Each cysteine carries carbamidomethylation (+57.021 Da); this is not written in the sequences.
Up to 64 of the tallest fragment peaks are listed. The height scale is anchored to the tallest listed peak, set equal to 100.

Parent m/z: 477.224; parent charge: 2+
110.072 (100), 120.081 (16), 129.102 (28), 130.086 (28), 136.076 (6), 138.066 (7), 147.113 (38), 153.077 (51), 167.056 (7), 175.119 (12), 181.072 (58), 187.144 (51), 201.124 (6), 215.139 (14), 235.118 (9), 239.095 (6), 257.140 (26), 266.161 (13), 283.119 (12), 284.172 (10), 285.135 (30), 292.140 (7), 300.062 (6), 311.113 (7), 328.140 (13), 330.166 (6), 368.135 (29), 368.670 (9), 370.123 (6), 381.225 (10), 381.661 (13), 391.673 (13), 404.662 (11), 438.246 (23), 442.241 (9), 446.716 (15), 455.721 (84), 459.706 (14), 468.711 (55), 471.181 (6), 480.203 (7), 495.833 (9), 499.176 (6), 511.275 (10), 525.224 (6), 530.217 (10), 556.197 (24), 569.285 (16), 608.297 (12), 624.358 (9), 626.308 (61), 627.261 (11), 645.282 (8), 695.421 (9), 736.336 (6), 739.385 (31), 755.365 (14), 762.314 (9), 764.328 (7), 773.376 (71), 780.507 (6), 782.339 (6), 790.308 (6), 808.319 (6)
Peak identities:
147.113 y1 +K
284.172 y2 +H
381.225 y3 +P
438.246 y4 +G
569.285 y5 +M
626.308 y6 +G
773.376 y7 +F
181.072 b1 +[Carbamyl]-H
328.140 b2 +F
129.102 y1-H2O
130.086 y1-NH3
266.161 y2-H2O
153.077 a1
468.711 precursor-NH3 2+
235.118 int(PH)
292.140 int(GPH)
110.072 imm(H)
120.081 imm(F)
Assignment: [Carbamyl]-HFGMGPHK, probability 90%
PTMs: carbamylation on the N-terminus | Bond coverage: 7 of 7 | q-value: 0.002 | From protein: 60s ribosomal protein l18 (A0A0F7SM17) | Protein's organism: Phaffia rhodozyma | Order not shown by the fragments: none

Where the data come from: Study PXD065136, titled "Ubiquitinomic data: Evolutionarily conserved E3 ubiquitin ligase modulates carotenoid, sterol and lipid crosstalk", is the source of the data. This sample is of Phaffia rhodozyma origin. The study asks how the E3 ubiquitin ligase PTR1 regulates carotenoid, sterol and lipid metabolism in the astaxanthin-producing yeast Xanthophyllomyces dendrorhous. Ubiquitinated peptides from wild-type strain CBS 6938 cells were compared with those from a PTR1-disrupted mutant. Conditions of this sample: strain: CBS 6938; genotype: wild type; material: cells; time: 12 h culture; extract: K-ε-GG ubiquitin remnant peptide enrichment. Proteins were digested with trypsin. Instrument: Q Exactive HF-X; fragmentation: HCD.